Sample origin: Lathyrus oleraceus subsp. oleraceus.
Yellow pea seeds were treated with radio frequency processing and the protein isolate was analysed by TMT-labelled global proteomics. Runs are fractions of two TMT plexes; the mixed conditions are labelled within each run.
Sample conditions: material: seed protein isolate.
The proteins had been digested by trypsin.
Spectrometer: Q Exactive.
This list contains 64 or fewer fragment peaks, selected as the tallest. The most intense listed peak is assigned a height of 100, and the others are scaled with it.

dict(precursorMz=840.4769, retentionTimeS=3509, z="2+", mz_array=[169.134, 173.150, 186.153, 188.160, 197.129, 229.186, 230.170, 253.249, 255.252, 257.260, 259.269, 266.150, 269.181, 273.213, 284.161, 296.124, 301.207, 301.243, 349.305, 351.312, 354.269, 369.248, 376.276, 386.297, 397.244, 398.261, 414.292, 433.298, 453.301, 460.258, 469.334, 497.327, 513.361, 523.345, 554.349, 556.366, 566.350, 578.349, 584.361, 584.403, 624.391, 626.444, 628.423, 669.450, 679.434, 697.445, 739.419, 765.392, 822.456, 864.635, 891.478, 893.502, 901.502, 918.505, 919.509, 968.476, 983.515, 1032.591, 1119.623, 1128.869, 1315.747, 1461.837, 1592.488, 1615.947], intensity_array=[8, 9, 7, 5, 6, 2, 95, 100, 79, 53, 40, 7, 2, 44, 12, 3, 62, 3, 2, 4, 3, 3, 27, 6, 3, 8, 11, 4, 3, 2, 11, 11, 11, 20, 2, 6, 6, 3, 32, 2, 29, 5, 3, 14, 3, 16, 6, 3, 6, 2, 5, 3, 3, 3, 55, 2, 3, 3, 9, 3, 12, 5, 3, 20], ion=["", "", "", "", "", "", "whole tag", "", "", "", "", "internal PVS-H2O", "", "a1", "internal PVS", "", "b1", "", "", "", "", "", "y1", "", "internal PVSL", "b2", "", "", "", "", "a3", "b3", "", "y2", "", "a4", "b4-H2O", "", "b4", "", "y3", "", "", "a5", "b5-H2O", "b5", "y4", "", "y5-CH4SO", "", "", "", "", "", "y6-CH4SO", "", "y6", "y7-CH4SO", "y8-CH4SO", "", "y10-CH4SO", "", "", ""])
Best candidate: (tmt)-APVSLPM(ox)DTFK(tmt) (confident, 99%)
Formula: C71[13C]8H128N14[15N]2O21S
Monoisotopic mass: 1678.9370 Da
Mass error: +1.4 ppm
Bond coverage: 9 of 10
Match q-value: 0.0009
Protein match: Aminoaldehyde dehydrogenase 2, peroxisomal (AMADH2, Q93YB2)
Measured neutral mass: 1678.939 Da
Stretches of unproven order: P6-M7